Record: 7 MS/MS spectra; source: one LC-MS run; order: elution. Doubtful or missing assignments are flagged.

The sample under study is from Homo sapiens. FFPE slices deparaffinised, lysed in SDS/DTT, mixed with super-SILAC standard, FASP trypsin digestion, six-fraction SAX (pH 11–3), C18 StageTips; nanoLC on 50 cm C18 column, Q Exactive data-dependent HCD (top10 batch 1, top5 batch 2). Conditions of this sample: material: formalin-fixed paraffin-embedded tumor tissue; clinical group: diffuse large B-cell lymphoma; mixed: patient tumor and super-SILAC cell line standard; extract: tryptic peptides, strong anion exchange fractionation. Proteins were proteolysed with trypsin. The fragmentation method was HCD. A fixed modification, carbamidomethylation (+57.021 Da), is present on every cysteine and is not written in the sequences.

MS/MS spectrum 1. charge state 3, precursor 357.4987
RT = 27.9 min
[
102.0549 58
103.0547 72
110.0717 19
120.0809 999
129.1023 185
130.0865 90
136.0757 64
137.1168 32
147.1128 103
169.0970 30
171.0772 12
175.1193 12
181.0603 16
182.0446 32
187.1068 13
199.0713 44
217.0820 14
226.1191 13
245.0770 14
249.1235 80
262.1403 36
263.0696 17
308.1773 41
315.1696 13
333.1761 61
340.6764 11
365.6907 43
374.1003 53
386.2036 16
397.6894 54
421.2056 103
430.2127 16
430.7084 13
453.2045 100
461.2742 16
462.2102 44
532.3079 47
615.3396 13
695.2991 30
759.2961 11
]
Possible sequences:
- FEDM(+15.99)AKADK	probable
- FDEM(+15.99)AKADK	unlikely
Different peptides fit this precursor.
Explained peaks, assuming the first: immonium E at 102.0549 | immonium F at 120.0809 | y1-H2O at 129.1023 | y1-NH3 at 130.0865 | y1 at 147.1128 | internal ED-CO at 217.0820 | internal ED at 245.0770 | a2 at 249.1235 | y2 at 262.1403 | internal DM(+15.99) at 263.0696 | y3-H2O at 315.1696 | y3 at 333.1761 | y7-CH4SO^2 at 365.6907 | internal AKAD at 386.2036 | y7^2 at 397.6894 | y8-CH4SO^2 at 430.2127 | y8-H2O^2 at 453.2045 | y4 at 461.2742 | y8^2 at 462.2102 | y5 at 532.3079

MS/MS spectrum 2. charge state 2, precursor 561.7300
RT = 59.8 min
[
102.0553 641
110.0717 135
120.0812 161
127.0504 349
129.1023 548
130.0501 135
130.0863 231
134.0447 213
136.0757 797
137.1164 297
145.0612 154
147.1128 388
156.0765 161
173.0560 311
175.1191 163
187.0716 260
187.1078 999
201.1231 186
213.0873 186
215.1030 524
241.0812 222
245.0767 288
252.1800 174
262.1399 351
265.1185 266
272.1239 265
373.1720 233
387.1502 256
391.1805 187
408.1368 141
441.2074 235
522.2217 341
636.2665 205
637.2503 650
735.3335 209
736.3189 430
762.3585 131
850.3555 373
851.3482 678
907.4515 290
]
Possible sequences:
- GDVDVN(+0.98)MEDK	probable
Explained peaks: immonium E at 102.0553 | y1-H2O at 129.1023 | y1-NH3 at 130.0863 | a2 at 145.0612 | y1 at 147.1128 | b2 at 173.0560 | y2 at 262.1399 | b3 at 272.1239 | y3-H2O at 373.1720 | b4 at 387.1502 | y3 at 391.1805 | y4 at 522.2217 | y5 at 637.2503 | y6 at 736.3189 | y7 at 851.3482

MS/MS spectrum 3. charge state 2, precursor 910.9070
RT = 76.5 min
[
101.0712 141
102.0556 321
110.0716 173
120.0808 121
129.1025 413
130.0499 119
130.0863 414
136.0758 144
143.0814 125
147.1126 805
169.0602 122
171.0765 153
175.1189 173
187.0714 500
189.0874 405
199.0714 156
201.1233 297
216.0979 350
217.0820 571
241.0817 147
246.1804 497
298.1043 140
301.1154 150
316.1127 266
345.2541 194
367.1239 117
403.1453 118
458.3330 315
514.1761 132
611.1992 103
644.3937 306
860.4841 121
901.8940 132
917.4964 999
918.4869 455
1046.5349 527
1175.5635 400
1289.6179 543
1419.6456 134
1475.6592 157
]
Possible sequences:
- SQ(+0.98)EGENEEGSEGELVVK	probable
Explained peaks: immonium E at 102.0556 | y1-H2O at 129.1025 | y1-NH3 at 130.0863 | y1 at 147.1126 | internal EG-H2O at 169.0602 | internal EG at 187.0714 | a2 at 189.0874 | b2-H2O at 199.0714 | b2 at 217.0820 | y2 at 246.1804 | internal Q(+0.98)EG-H2O at 298.1043 | internal GEN at 301.1154 | internal Q(+0.98)EG at 316.1127 | y3 at 345.2541 | b4 at 403.1453 | y4 at 458.3330 | b5-H2O at 514.1761 | y6 at 644.3937 | parent-H2O^2 at 901.8940 | y9 at 917.4964 | y10 at 1046.5349 | y11 at 1175.5635 | y12 at 1289.6179

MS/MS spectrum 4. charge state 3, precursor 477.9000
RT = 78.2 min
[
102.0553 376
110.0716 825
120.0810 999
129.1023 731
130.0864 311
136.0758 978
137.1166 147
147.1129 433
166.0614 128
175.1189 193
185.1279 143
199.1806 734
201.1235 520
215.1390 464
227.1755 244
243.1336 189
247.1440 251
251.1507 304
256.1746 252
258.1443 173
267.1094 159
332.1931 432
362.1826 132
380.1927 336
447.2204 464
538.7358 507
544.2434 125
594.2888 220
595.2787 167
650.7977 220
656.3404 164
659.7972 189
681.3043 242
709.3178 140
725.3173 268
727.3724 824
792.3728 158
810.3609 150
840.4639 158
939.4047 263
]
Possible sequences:
- IELHETDFN(+0.98)GQK	confident
Explained peaks: immonium E at 102.0553 | immonium H at 110.0716 | immonium F at 120.0810 | y1-H2O at 129.1023 | y1-NH3 at 130.0864 | y1 at 147.1129 | a2 at 215.1390 | b2 at 243.1336 | b4^2 at 247.1440 | internal LH at 251.1507 | y2-NH3 at 258.1443 | internal HE at 267.1094 | y3 at 332.1931 | internal ELH-H2O at 362.1826 | internal ELH at 380.1927 | y4 at 447.2204 | y9^2 at 538.7358 | y5 at 594.2888 | y10^2 at 595.2787 | y11-H2O^2 at 650.7977 | y11^2 at 659.7972 | y6 at 709.3178 | y7 at 810.3609 | y8 at 939.4047

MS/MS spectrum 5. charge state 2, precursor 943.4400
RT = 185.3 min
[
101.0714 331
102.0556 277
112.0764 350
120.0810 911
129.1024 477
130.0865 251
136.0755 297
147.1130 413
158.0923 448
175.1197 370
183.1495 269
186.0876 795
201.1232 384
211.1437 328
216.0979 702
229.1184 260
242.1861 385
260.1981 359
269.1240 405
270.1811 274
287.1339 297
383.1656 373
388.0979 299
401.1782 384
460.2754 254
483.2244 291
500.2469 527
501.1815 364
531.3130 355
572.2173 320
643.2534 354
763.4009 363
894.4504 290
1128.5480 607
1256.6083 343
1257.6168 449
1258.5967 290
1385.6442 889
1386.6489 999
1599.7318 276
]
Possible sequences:
- NATNVEQSFMTMAAEIK at M+1	probable
Explained peaks: immonium Q at 101.0714 | immonium E at 102.0556 | immonium F at 120.0810 | y1-H2O at 129.1024 | y1-NH3 at 130.0865 | y1 at 147.1130 | a2 at 158.0923 | b2 at 186.0876 | internal VE-CO at 201.1232 | internal TN at 216.0979 | internal VE at 229.1184 | y2-H2O at 242.1861 | y2 at 260.1981 | b3-H2O at 269.1240 | b3 at 287.1339 | b4-H2O at 383.1656 | b4 at 401.1782 | y4 at 460.2754 | b5-NH3 at 483.2244 | b5 at 500.2469 | y5 at 531.3130 | y7 at 763.4009 | y8 at 894.4504 | y10 at 1128.5480 | y11 at 1256.6083 | y11 M+1 at 1257.6168 | y12 at 1385.6442 | y12 M+1 at 1386.6489

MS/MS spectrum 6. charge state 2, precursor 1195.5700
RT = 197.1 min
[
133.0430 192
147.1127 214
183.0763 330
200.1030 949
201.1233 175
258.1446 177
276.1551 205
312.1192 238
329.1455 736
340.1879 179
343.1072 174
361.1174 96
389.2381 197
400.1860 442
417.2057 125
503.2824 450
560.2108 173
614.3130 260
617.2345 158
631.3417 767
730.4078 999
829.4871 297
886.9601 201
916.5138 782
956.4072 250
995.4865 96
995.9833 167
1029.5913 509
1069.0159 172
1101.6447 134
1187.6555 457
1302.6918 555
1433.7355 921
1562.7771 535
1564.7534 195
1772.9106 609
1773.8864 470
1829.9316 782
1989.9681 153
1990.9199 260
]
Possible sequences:
- AQEACGPLEMDSALSVVQNLEK at M+1	probable
Explained peaks: immonium C(cam) at 133.0430 | y1 at 147.1127 | b2-NH3 at 183.0763 | b2 at 200.1030 | internal LS at 201.1233 | y2-H2O at 258.1446 | y2 at 276.1551 | b3-NH3 at 312.1192 | b3 at 329.1455 | internal PLE at 340.1879 | internal EAC-H2O at 343.1072 | internal EAC at 361.1174 | y3 at 389.2381 | b4 at 400.1860 | y4 at 503.2824 | b5 at 560.2108 | y5-NH3 at 614.3130 | b6 at 617.2345 | y5 at 631.3417 | y6 at 730.4078 | y7 at 829.4871 | y16^2 at 886.9601 | y8 at 916.5138 | b9 at 956.4072 | y18^2 at 995.4865 | y18^2 M+1 at 995.9833 | y9 at 1029.5913 | y11 at 1187.6555 | y12 at 1302.6918 | y13 at 1433.7355 | y14 at 1562.7771 | y16 at 1772.9106 | y17 at 1829.9316 | y18 at 1989.9681

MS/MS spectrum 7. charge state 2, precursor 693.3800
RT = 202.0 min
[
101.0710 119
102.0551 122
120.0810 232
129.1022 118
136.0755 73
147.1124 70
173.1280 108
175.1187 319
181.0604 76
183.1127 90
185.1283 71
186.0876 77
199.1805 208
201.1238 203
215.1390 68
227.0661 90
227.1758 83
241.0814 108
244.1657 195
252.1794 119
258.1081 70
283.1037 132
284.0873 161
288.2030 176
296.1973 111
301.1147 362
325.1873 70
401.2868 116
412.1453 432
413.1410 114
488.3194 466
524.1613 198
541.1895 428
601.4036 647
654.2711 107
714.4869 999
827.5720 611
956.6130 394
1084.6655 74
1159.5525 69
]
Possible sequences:
- EN(+0.98)GQEILLSLIR	likely
- ENGQ(+0.98)EILLSLIR	unlikely
The fragments leave the site open.
Explained peaks, assuming the first: immonium Q at 101.0710 | a1 at 102.0551 | internal LS-CO at 173.1280 | y1 at 175.1187 | internal LS-H2O at 183.1127 | internal GQ at 186.0876 | internal IL-CO at 199.1805 | internal LS at 201.1238 | b2-H2O at 227.0661 | internal IL at 227.1758 | internal QE at 258.1081 | b3-H2O at 284.0873 | y2 at 288.2030 | internal N(+0.98)GQ at 301.1147 | y3 at 401.2868 | b4-H2O at 412.1453 | y4 at 488.3194 | b5-H2O at 541.1895 | y5 at 601.4036 | b6-H2O at 654.2711 | y6 at 714.4869 | y7 at 827.5720 | y8 at 956.6130 | y9 at 1084.6655